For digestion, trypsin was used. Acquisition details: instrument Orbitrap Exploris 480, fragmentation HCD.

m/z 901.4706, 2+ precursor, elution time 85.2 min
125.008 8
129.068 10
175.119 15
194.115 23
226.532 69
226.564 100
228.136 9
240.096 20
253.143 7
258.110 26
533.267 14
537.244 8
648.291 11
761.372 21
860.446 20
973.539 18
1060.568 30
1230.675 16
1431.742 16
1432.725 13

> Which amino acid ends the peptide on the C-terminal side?
Arginine, R.

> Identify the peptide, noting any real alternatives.
EQINSGLSIVLDEATGR, 0.99

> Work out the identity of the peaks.
175.119 [y1]; 533.267 [y5]; 648.291 [y6]; 761.372 [y7]; 860.446 [y8]; 973.539 [y9]; 1060.568 [y10]; 1230.675 [y12]; 1431.742 [y14]; 258.110 [b2]; 240.096 [b2-H2O]; 228.136 [int(IN)]